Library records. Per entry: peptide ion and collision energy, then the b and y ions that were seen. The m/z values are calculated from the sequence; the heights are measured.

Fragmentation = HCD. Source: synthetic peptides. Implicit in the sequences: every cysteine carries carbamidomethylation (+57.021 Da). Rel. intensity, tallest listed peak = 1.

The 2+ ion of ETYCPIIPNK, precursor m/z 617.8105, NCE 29
147.113 (0.08) y1; 231.098 (0.08) b2; 261.156 (0.07) y2; 358.208 (1.00) y3;
421.234 (0.08) y7(2+); 471.293 (0.15) y4; 502.765 (0.01) y8(2+); 554.192 (0.03) b4;
584.377 (0.01) y5; 681.429 (0.62) y6; 764.328 (0.02) b6; 841.460 (0.14) y7;
877.412 (0.01) b7; 1004.523 (0.08) y8

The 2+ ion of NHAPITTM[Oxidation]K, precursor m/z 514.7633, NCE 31
147.113 (0.11) y1; 252.109 (1.00) b2; 294.148 (0.19) y2; 323.146 (0.70) b3;
457.742 (0.16) y8(2+); 706.380 (0.77) y6; 777.417 (0.34) y7

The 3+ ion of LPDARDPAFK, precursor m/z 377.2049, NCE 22
147.113 (0.04) y1; 211.144 (0.01) b2; 231.639 (0.01) y4(2+); 277.158 (0.01) b5(2+);
294.181 (0.04) y2; 326.171 (0.01) b3; 334.672 (0.02) b6(2+); 365.218 (0.01) y3;
367.203 (0.01) y6(2+); 383.198 (0.01) b7(2+); 402.722 (0.25) y7(2+); 418.717 (0.01) b8(2+);
460.235 (0.14) y8(2+); 462.271 (0.20) y4; 492.251 (0.01) b9(2+); 508.762 (1.00) y9(2+);
577.298 (0.01) y5; 668.336 (0.01) b6; 804.436 (0.01) y7; 836.426 (0.01) b8;
919.463 (0.01) y8

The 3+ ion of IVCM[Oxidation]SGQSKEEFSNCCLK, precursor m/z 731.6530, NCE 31
147.113 (0.50) y1; 213.160 (0.42) b2; 373.190 (0.19) b3; 420.228 (0.13) y3;
580.258 (0.23) y4; 694.301 (0.28) y5; 701.310 (0.16) y11(2+); 781.333 (0.63) y6;
793.851 (0.21) y13(2+); 837.367 (0.61) y14(2+); 910.884 (0.35) y15(2+); 928.402 (0.49) y7;
990.900 (1.00) y16(2+); 1040.434 (0.29) y17(2+); 1057.444 (0.29) y8; 1186.487 (0.39) y9;
1401.614 (0.14) y11

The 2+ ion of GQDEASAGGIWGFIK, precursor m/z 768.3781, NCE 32
147.113 (0.25) y1; 186.087 (0.72) b2; 260.197 (0.24) y2; 301.114 (0.53) b3;
407.265 (0.17) y3; 430.157 (0.13) b4; 464.287 (0.62) y4; 501.194 (0.08) b5;
588.226 (0.06) b6; 650.366 (0.67) y5; 659.263 (0.03) b7; 716.285 (0.01) b8;
763.450 (0.09) y6; 773.306 (0.02) b9; 820.472 (0.23) y7; 877.493 (0.94) y8;
886.390 (0.01) b10; 948.530 (0.58) y9; 1035.562 (1.00) y10; 1106.599 (0.58) y11;
1235.642 (0.17) y12; 1350.669 (0.37) y13

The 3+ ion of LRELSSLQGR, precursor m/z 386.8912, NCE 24
175.119 (0.05) y1; 180.603 (0.02) y3(2+); 200.121 (0.01) b3(2+); 232.140 (0.27) y2;
237.145 (0.07) y4(2+); 256.663 (0.01) b4(2+); 270.192 (0.02) b2; 280.661 (0.02) y5(2+);
300.179 (0.04) b5(2+); 324.177 (0.01) y6(2+); 343.695 (0.02) b6(2+); 360.199 (1.00) y3;
399.235 (0.11) b3; 400.237 (0.02) b7(2+); 473.283 (0.23) y4; 512.319 (0.18) b4;
523.291 (0.02) y9(2+); 560.315 (0.22) y5; 599.351 (0.14) b5; 647.347 (0.05) y6;
686.383 (0.46) b6; 799.467 (0.07) b7

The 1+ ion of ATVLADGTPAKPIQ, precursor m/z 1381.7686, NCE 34
147.076 (0.25) y1; 173.092 (0.06) b2; 260.160 (0.11) y2; 272.160 (0.35) b3;
357.213 (1.00) y3; 385.245 (0.34) b4; 456.282 (0.12) b5; 485.308 (0.56) y4;
556.345 (0.04) y5; 571.309 (0.11) b6; 628.330 (0.07) b7; 653.398 (0.92) y6;
729.378 (0.14) b8; 754.446 (0.07) y7; 811.467 (0.16) y8; 826.430 (0.02) b9;
897.468 (0.04) b10; 926.494 (0.06) y9; 997.531 (0.04) y10; 1025.563 (0.03) b11;
1110.615 (0.02) y11; 1122.615 (0.12) b12; 1235.699 (0.05) b13

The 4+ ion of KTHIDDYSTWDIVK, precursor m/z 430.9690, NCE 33
147.113 (0.77) y1; 180.136 (0.02) y3(2+); 199.111 (0.02) b5(3+); 230.150 (0.02) b2;
240.650 (0.01) b4(2+); 246.181 (0.79) y2; 298.164 (0.06) b5(2+); 330.689 (0.03) y5(2+);
355.677 (0.29) b6(2+); 359.265 (0.31) y3; 367.209 (0.12) b3; 437.209 (0.15) b7(2+);
474.292 (1.00) y4; 480.293 (0.08) b4; 480.725 (0.09) b8(2+); 595.320 (0.08) b5;
660.372 (0.35) y5; 710.347 (0.29) b6; 761.419 (0.05) y6; 873.410 (0.12) b7;
960.442 (0.06) b8

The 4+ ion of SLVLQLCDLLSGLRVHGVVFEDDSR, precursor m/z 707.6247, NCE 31
175.119 (0.03) y1; 201.123 (1.00) b2; 262.151 (0.45) y2; 300.192 (0.58) b3;
377.178 (0.09) y3; 384.662 (0.02) y6(2+); 413.276 (0.09) b4; 492.205 (0.06) y4;
541.334 (0.03) b5; 580.770 (0.03) y10(2+); 595.980 (0.01) y16(3+); 602.342 (0.02) b16(3+);
621.247 (0.06) y5; 630.304 (0.03) y11(2+); 725.360 (0.10) y19(3+); 763.055 (0.10) y20(3+);
764.897 (0.01) y13(2+); 768.316 (0.14) y6; 793.408 (0.11) y14(2+); 805.741 (0.07) y21(3+);
814.449 (0.01) b7; 836.924 (0.28) y15(2+); 867.384 (0.10) y7; 876.458 (0.03) y23(3+);
893.466 (0.14) y16(2+); 950.008 (0.07) y17(2+); 966.453 (0.02) y8; 1007.521 (0.07) y18(2+);
1023.474 (0.05) y9; 1042.560 (0.02) b9; 1087.537 (0.09) y19(2+)

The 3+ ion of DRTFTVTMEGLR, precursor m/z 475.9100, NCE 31
175.119 (0.27) y1; 272.135 (0.04) b2; 288.203 (0.04) y2; 303.157 (0.06) y5(2+);
311.153 (0.04) b5(2+); 345.224 (0.56) y3; 353.681 (0.05) y6(2+); 373.183 (0.04) b3;
411.211 (0.05) b7(2+); 453.739 (0.04) y8(2+); 474.267 (1.00) y4; 520.251 (0.19) b4;
577.797 (0.02) y10(2+); 605.308 (0.81) y5; 621.299 (0.74) b5; 706.355 (0.93) y6;
720.367 (0.50) b6; 805.424 (0.10) y7; 821.415 (0.20) b7; 906.471 (0.02) y8;
952.456 (0.05) b8